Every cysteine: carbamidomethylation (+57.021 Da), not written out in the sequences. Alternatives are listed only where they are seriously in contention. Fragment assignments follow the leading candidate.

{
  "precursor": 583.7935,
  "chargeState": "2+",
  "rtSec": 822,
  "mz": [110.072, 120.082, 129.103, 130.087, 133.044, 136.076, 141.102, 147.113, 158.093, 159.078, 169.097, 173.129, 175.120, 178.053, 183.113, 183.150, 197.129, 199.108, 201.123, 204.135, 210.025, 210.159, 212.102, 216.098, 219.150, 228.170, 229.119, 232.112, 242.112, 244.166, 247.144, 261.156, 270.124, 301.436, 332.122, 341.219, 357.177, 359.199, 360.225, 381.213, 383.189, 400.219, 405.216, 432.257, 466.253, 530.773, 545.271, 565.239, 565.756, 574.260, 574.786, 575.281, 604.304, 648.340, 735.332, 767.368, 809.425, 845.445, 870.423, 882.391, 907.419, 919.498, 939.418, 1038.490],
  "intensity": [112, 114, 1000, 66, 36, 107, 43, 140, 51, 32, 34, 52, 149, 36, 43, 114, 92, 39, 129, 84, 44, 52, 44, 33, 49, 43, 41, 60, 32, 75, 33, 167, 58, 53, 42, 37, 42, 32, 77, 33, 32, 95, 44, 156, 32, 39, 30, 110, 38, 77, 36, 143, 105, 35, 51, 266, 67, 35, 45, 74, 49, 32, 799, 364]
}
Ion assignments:
* 175.12 = y(1)
* 432.26 = y(4)
* 604.30 = y(6)
* 767.37 = y(7)
* 882.39 = y(8)
* 939.42 = y(9)
* 1038.49 = y(10)
* 228.17 = b(2)
* 400.22 = b(4)
* 735.33 = b(7)
* 158.09 = y(1)-17
* 210.16 = b(2)-18
* 383.19 = b(4)-17
* 545.27 = b(5)-18
* 574.79 = p-18(2+)
* 575.28 = p-17(2+)
* 173.13 = int(IS-28)
* 183.11 = int(IS-18)
* 201.12 = int(IS)
* 229.12 = int(DI)
* 136.08 = imm(Y)
Possible identities:
- KVGDYGDISGR, 99%
Chemical formula: C49H79N15O18
Mass error: -0.3 ppm
Share of listed intensity explained: 45%
Bonds covered: 7 of 10
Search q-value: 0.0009
Source protein: Cathepsin Z (LOC100333521, A0A8M1RDC6)
Taxon: Danio rerio
Cleavage: one end was not made by the enzyme
Residues the ladder does not order: G6-D7, I8-G10

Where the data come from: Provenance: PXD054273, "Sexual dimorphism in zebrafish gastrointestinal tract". Organism of origin: Danio rerio. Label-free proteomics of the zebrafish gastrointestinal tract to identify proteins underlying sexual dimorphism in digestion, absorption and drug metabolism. GI tract homogenized in 1% SDS with sonication; proteins run ~2 cm into 12% SDS-PAGE, in-gel reduction, alkylation and trypsin digestion; peptides extracted with formic acid/acetonitrile; label-free LC-MS/MS on Q Exactive HF. Recorded for this sample: material: gastrointestinal tract. Protease for the digest: trypsin. Fragment spectra were generated by HCD and measured on Q Exactive HF.